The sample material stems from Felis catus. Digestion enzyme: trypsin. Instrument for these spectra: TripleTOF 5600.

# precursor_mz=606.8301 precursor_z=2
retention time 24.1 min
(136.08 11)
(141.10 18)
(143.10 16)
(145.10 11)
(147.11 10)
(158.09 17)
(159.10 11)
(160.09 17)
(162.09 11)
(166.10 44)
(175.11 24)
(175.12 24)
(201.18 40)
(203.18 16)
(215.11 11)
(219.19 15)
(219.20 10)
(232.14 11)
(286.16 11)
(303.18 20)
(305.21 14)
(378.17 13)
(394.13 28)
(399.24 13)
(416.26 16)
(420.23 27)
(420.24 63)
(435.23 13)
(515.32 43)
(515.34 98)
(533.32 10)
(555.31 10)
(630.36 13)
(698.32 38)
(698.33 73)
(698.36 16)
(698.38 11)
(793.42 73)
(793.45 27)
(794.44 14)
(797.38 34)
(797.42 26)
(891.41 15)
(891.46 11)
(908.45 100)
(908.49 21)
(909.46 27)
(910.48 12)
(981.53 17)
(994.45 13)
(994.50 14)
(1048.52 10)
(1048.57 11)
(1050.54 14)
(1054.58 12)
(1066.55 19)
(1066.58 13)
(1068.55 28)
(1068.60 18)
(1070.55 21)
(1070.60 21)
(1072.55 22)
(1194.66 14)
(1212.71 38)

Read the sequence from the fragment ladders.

Neutral mass 1211.646 Da (precursor m/z 606.8301, 2+).

The y series is read from the C-terminus and starts from water plus a proton (19.018):
y2 232.14: +213.12 = perhaps G + R, or N + V (order unknown)
y3 303.18: +71.04 = A
y4 416.26: +113.08 = L/I
y5 515.34: +99.08 = V
y6 630.36: +115.02 = D
y7 793.42: +163.06 = Y
The whole peptide (MH+) lies 419.23 above the last y ion, matching D with the terminal +304.21

Reading from the N-terminal end, the b series starts at a proton (1.007):
b1 420.24: +419.23 = D with the terminal +304.21
b3 698.33: +278.09 = perhaps D + Y, or F + M, or M + M(+15.99) (order unknown)
b4 797.38: +99.05 = V
b5 910.48: +113.10 = L/I
b6 981.53: +71.05 = A
Mass difference, last b ion to MH+ minus H2O: 213.11 = perhaps G + R, or N + V (order unknown)

Together the steps give [iTRAQ8plex]-DYDVLA{213.12}, with each open stretch written as its mass. Mass does not tell L from I, so L stands for either.

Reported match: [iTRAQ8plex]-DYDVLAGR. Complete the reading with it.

The gap of 213.12 is GR, calculated 213.123.
Calculated mass 1211.645 Da; observed 1211.646 Da.

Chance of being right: 99%
Peaks accounted for:
y2 +GR	232.14
y3 +A	303.18
y4 +L	416.26
y5 +V	515.34
y6 +D	630.36
y7 +Y	793.42
b1 +[iTRAQ8plex]-D	420.24
b3 +YD	698.33
b4 +V	797.38
b5 +L	910.48
b6 +A	981.53
y1-NH3	158.09
y2-NH3	215.11
y4-NH3	399.24
a2	555.31
YDV internal	378.17
immonium Y	136.08
whole tag	305.21